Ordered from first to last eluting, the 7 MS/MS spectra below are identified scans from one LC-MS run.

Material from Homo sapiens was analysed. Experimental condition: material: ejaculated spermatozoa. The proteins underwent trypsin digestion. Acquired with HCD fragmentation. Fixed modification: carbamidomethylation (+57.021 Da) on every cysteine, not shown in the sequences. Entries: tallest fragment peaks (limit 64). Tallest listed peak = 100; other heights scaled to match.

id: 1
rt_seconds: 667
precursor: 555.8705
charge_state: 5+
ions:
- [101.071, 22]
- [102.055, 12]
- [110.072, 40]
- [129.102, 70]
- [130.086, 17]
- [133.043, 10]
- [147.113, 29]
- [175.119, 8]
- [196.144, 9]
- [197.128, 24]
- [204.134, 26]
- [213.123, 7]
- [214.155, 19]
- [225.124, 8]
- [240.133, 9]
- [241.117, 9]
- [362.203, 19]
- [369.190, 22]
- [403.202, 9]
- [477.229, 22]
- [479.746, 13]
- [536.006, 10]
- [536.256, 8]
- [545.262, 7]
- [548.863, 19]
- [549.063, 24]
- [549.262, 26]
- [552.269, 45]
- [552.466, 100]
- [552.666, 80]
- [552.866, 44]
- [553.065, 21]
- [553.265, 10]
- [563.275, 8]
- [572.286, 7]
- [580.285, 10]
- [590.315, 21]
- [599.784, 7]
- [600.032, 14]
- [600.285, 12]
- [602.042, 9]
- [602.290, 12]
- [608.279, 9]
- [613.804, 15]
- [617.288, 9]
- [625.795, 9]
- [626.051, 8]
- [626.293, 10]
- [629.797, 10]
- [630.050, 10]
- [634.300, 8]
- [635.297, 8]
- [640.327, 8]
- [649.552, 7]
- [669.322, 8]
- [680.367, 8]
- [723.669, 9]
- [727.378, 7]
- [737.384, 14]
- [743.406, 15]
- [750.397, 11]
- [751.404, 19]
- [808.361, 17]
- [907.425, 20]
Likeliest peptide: QLESHRAPGPSTCQKENQHLDSQK - high, 90%
Error: +0.2 ppm
Backbone bonds with an ion: 6 of 23
Protein match: A-kinase anchor protein 4 (AKAP4, Q5JQC9)
Protein's organism: Homo sapiens
Annotated peaks:
a1+: 101.07
Imm-E: 102.06
Imm-H: 110.07
y1-H2O+: 129.10
y1-NH3+: 130.09
Imm-C(cam): 133.04
y1+: 147.11
a2+: 214.16
b2-NH3+: 225.12
y3+: 362.20
b7-NH3++: 403.20
y4+: 477.23
b9-H2O++: 479.75
precursor-H2O^5: 552.27
precursor-NH3^5: 552.47
precursor-NH3^5 iso1: 552.67
precursor-NH3^5 iso2: 552.87
precursor-NH3^5 iso3: 553.07
y5+: 590.32
y10++: 613.80
y11-NH3++: 669.32
y6+: 727.38

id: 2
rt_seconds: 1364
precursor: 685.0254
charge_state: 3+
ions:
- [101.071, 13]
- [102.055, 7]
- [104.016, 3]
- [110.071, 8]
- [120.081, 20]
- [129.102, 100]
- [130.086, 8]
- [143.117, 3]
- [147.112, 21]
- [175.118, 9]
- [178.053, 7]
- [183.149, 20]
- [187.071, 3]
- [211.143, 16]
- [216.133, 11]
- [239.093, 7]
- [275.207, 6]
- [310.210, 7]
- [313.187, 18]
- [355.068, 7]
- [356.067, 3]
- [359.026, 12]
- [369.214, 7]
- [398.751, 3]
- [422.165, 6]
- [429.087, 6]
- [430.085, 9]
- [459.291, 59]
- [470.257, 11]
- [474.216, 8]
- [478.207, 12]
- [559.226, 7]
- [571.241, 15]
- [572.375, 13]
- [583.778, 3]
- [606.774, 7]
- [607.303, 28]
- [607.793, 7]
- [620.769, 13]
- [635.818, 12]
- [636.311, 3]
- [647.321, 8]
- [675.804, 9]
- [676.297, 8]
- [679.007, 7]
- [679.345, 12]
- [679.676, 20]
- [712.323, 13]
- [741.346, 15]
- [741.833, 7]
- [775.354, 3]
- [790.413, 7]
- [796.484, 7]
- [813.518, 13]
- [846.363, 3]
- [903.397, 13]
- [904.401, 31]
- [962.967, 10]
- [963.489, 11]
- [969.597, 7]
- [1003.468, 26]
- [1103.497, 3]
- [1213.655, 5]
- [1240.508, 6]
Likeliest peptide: KTEDTHQDEGVQLLPSKK - very high, 99%
Error: +2.7 ppm
Backbone bonds with an ion: 12 of 17
Annotated peaks:
Imm-Q: 101.07
Imm-E: 102.06
Imm-H: 110.07
y1-H2O+: 129.10
y1-NH3+: 130.09
y1+: 147.11
y2+: 275.21
internal PSK: 313.19
y7-NH3++: 398.75
y4+: 459.29
b4+: 474.22
b8++: 478.21
b10++: 571.24
y5+: 572.38
b11++: 620.77
b12-H2O++: 675.80
b12-NH3++: 676.30
precursor-H2O+++: 679.01
precursor-NH3+++: 679.35
precursor-NH3+++ iso1: 679.68
b6+: 712.32
b13++: 741.35
y14++: 790.41
y7-NH3+: 796.48
y7+: 813.52
y17++: 962.97
y9+: 969.60
y11+: 1213.66

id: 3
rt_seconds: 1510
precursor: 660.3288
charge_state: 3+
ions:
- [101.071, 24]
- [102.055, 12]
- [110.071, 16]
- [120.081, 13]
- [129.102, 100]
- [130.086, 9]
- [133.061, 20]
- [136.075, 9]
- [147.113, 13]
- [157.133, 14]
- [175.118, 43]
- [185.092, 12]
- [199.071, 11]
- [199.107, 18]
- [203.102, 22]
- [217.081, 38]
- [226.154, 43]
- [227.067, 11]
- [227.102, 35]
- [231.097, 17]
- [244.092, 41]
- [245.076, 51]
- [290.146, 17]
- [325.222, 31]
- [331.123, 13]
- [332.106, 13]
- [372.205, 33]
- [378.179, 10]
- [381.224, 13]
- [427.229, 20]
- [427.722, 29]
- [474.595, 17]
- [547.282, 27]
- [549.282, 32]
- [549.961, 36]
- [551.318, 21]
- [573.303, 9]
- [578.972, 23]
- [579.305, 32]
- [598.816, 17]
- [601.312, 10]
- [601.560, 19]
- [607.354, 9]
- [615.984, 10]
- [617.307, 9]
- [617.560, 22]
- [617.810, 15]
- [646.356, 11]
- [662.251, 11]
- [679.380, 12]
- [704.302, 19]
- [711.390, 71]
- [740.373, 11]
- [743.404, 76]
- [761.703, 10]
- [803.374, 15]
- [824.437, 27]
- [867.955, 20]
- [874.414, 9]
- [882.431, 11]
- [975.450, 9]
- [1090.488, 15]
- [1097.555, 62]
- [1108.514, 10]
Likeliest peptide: DQ[+0.9840]SPEPKVPEQPVKEDR - very high, 99%
Error: +0.1 ppm
Backbone bonds with an ion: 11 of 16
Protein match: A-kinase anchor protein 3 (AKAP3, O75969)
Protein's organism: Homo sapiens
Annotated peaks:
Imm-Q: 101.07
Imm-E: 102.06
y1+: 175.12
internal SP: 185.09
internal PE-CO: 199.11
a2+: 217.08
internal PK: 226.15
b2-H2O+: 227.07
internal PE: 227.10
b2+: 245.08
y2+: 290.15
internal PKV: 325.22
b3+: 332.11
y6++: 372.21
y7-H2O++: 427.23
y7-NH3++: 427.72
y4+: 547.28
y9++: 549.28
y14+++: 549.96
internal PEPKV: 551.32
y15+++: 578.97
y15+++ iso1: 579.31
y10++: 598.82
y5+: 646.36
internal PKVPEQ: 679.38
y12++: 711.39
y6+: 743.40
y14++: 824.44
y15++: 867.96
y9+: 1097.56
b10+: 1108.51

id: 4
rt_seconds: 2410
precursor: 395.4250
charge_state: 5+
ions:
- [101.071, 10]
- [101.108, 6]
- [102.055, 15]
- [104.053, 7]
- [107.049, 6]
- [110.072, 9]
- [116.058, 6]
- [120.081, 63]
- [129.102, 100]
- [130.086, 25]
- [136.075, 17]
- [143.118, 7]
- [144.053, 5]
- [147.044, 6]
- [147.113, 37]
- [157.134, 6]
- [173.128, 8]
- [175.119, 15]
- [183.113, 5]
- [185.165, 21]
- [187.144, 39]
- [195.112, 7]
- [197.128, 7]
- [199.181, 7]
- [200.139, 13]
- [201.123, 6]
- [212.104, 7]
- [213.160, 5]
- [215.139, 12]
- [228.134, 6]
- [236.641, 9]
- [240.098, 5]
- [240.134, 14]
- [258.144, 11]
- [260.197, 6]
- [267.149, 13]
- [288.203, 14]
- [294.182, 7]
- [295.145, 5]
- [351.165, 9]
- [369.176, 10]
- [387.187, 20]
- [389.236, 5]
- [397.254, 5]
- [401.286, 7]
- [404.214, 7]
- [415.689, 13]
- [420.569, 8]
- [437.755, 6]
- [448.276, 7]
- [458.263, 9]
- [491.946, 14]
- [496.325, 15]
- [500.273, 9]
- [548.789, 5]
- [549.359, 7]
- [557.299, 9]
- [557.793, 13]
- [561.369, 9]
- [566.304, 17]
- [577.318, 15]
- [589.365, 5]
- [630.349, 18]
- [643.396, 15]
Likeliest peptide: KEEITLKQETLRDLEK - very high, 99%
Error: +2.3 ppm
Backbone bonds with an ion: 9 of 15
Protein match: Dynein regulatory complex subunit 7 (DRC7, Q8IY82)
Protein's organism: Homo sapiens
Annotated peaks:
Imm-Q: 101.07
a1+: 101.11
Imm-E: 102.06
y1-H2O+: 129.10
y1-NH3+: 130.09
y1+: 147.11
b2-H2O+: 240.13
b2+: 258.14
b3-H2O+: 369.18
b3+: 387.19
y3+: 389.24
y10+++: 420.57
y7++: 437.76
y11+++: 458.26
y12+++: 491.95
b4+: 500.27
y9-H2O++: 557.30
y9-NH3++: 557.79
y9++: 566.30
y10++: 630.35

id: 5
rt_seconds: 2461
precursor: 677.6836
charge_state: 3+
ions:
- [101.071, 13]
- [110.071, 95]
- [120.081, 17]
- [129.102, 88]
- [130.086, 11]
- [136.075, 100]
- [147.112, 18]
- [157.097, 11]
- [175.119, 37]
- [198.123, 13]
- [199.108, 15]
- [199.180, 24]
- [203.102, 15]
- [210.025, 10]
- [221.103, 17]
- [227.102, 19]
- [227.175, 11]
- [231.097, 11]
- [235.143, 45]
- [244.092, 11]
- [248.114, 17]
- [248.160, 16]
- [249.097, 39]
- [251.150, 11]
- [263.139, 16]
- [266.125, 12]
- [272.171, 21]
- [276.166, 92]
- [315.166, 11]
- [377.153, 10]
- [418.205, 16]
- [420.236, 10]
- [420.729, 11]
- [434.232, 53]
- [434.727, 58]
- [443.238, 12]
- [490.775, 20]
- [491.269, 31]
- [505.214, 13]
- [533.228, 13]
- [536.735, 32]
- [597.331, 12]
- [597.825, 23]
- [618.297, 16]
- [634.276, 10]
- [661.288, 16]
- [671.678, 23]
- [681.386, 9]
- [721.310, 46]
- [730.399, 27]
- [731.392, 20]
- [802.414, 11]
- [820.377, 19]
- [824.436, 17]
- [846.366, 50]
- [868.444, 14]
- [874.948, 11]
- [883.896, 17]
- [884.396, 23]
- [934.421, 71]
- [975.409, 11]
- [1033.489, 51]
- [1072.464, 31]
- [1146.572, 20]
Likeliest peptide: QHQQILHLVNVSNEDTR - very high, 99%
Error: -0.2 ppm
Backbone bonds with an ion: 9 of 16
Protein match: Cilia- and flagella-associated protein 221 (CFAP221, Q4G0U5)
Protein's organism: Homo sapiens
Annotated peaks:
a1+: 101.07
Imm-H: 110.07
y1+: 175.12
internal IL-CO: 199.18
internal IL: 227.18
internal NE: 244.09
b2-H2O+: 248.11
b2-NH3+: 249.10
internal LH: 251.15
b2+: 266.13
y2+: 276.17
b3-NH3+: 377.15
b7-H2O++: 434.23
b7-NH3++: 434.73
b7++: 443.24
b8-H2O++: 490.78
b8-NH3++: 491.27
b4-NH3+: 505.21
b10-H2O++: 597.33
b10-NH3++: 597.83
b5-NH3+: 618.30
y5+: 634.28
precursor-H2O+++: 671.68
y6+: 721.31
b6-H2O+: 730.40
y7+: 820.38
b7-NH3+: 868.44
y15-NH3++: 874.95
y8+: 934.42
y9+: 1033.49
y10+: 1146.57

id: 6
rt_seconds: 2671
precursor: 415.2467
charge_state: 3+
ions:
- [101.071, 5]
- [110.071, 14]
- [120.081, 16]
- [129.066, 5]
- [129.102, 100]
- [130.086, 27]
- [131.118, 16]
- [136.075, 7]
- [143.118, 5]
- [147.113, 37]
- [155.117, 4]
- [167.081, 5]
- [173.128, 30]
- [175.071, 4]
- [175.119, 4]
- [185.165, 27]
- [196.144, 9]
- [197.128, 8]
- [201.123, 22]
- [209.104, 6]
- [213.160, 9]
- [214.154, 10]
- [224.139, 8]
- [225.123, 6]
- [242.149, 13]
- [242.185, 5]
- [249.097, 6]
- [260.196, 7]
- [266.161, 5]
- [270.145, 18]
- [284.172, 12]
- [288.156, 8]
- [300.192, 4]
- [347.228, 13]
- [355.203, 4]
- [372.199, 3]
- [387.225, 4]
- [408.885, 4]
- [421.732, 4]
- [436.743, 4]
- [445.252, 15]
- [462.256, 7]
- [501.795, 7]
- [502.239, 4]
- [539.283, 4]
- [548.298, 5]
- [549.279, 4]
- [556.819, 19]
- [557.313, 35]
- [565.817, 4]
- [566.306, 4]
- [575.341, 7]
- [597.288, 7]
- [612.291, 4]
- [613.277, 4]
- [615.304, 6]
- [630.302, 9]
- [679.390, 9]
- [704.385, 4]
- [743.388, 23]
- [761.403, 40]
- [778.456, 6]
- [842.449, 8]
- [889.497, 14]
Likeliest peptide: IQLKGELDSLK - very high, 99%
Error: -0.1 ppm
Backbone bonds with an ion: 9 of 10
Protein match: Coiled-coil domain-containing protein 39 (CCDC39, Q9UFE4)
Protein's organism: Homo sapiens
Annotated peaks:
Imm-Q: 101.07
y1-H2O+: 129.10
y1-NH3+: 130.09
y1+: 147.11
internal SL-CO: 173.13
internal SL: 201.12
a2+: 214.15
b2-H2O+: 224.14
b2-NH3+: 225.12
b2+: 242.15
y2-H2O+: 242.19
y2+: 260.20
y3+: 347.23
y7-H2O++: 372.20
y8-NH3++: 436.74
y8++: 445.25
y4+: 462.26
y9++: 501.80
y10-H2O++: 556.82
y10-NH3++: 557.31
y5+: 575.34
y6+: 704.39
y7-H2O+: 743.39
y7+: 761.40
y8+: 889.50

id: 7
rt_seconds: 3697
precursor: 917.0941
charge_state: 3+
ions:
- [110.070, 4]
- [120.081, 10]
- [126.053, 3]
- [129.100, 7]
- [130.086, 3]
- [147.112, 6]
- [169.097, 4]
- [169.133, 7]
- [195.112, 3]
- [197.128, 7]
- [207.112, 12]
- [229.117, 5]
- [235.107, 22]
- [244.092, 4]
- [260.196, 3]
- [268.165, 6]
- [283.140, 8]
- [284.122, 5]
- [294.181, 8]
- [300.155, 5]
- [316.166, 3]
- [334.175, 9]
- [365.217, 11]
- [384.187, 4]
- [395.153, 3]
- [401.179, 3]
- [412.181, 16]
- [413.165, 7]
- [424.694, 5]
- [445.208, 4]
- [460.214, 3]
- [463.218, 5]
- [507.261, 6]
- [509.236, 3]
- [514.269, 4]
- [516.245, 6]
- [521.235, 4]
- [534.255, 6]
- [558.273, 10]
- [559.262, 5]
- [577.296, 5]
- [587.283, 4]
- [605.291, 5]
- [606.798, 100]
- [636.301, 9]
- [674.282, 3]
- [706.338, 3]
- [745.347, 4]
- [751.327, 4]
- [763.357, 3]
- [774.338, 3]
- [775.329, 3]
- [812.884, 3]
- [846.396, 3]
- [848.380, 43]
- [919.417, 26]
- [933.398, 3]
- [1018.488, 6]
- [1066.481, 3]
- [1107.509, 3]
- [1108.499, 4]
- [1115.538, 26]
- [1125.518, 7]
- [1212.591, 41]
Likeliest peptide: SFVEAAGTTNFPAN[+0.9840]EPPVAPDESCLK - very high, 98%
Error: +0.6 ppm
Backbone bonds with an ion: 17 of 25
Protein match: A-kinase anchor protein 3 (AKAP3, O75969)
Protein's organism: Homo sapiens
Annotated peaks:
Imm-F: 120.08
y1-H2O+: 129.10
y1-NH3+: 130.09
y1+: 147.11
internal PA: 169.10
internal PV-CO: 169.13
internal PP: 195.11
internal PV: 197.13
a2+: 207.11
internal VE: 229.12
b2+: 235.11
y2+: 260.20
internal PVA: 268.17
internal PAN[+0.9840]: 284.12
internal PPV: 294.18
internal VEA: 300.16
b3-H2O+: 316.17
b3+: 334.18
internal PPVA: 365.22
internal PAN[+0.9840]E: 413.17
y7++: 424.69
b4-H2O+: 445.21
y8++: 460.21
b4+: 463.22
y4+: 507.26
b5-H2O+: 516.25
b5+: 534.26
y10++: 558.27
a6+: 577.30
b6-H2O+: 587.28
b6+: 605.29
y11++: 606.80
y5+: 636.30
b8-H2O+: 745.35
y6+: 751.33
b8+: 763.36
y15++: 812.88
b9-H2O+: 846.40
y7+: 848.38
y8+: 919.42
y9+: 1018.49
b11-H2O+: 1107.51
y10+: 1115.54
b11+: 1125.52
y11+: 1212.59